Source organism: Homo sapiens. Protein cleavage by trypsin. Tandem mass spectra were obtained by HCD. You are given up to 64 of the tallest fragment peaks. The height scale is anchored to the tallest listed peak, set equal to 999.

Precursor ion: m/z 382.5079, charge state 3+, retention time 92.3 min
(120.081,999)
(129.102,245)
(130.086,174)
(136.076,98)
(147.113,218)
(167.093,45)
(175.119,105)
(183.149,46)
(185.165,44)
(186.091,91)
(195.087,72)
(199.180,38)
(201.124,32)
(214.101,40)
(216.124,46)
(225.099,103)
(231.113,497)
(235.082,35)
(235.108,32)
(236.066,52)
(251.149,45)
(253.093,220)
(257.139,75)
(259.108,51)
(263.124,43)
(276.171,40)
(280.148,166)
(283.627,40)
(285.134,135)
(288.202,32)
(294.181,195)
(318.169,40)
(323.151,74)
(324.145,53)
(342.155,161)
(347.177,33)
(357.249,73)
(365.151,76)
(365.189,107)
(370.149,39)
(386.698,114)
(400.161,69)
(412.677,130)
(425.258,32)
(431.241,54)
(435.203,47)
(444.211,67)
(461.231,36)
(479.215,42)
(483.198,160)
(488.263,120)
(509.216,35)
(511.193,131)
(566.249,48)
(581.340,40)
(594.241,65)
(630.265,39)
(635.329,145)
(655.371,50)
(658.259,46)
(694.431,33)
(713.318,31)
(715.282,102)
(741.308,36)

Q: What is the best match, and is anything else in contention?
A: [Gln->pyro-Glu]-QFDHFGHFK
Assignment confidence: near certain

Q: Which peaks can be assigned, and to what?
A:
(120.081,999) [imm(F)]
(129.102,245) [y(1)-H2O]
(130.086,174) [y(1)-NH3]
(136.076,98) [?]
(147.113,218) [y(1)]
(167.093,45) [GH-CO internal]
(175.119,105) [?]
(183.149,46) [?]
(185.165,44) [?]
(186.091,91) [?]
(195.087,72) [GH internal]
(199.180,38) [?]
(201.124,32) [?]
(214.101,40) [?]
(216.124,46) [y(3) 2+]
(225.099,103) [DH-CO internal]
(231.113,497) [a(2)]
(235.082,35) [?]
(235.108,32) [?]
(236.066,52) [?]
(251.149,45) [?]
(253.093,220) [DH internal]
(257.139,75) [HF-CO internal]
(259.108,51) [b(2)]
(263.124,43) [?]
(276.171,40) [y(2)-H2O]
(280.148,166) [?]
(283.627,40) [?]
(285.134,135) [HF internal]
(288.202,32) [?]
(294.181,195) [y(2)]
(318.169,40) [y(5) 2+]
(323.151,74) [?]
(324.145,53) [?]
(342.155,161) [HFG internal]
(347.177,33) [?]
(357.249,73) [?]
(365.151,76) [?]
(365.189,107) [?]
(370.149,39) [?]
(386.698,114) [y(6) 2+]
(400.161,69) [FDH internal]
(412.677,130) [?]
(425.258,32) [?]
(431.241,54) [y(3)]
(435.203,47) [y(7)-H2O 2+]
(444.211,67) [y(7) 2+]
(461.231,36) [?]
(479.215,42) [HFGH internal]
(483.198,160) [a(4)]
(488.263,120) [y(4)]
(509.216,35) [?]
(511.193,131) [b(4)]
(566.249,48) [?]
(581.340,40) [?]
(594.241,65) [?]
(630.265,39) [a(5)]
(635.329,145) [y(5)]
(655.371,50) [?]
(658.259,46) [b(5)]
(694.431,33) [?]
(713.318,31) [?]
(715.282,102) [b(6)]
(741.308,36) [?]

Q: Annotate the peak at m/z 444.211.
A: Identity of m/z 444.211: y(7) 2+ - the last 7 residues (DHFGHFK), charge 2+.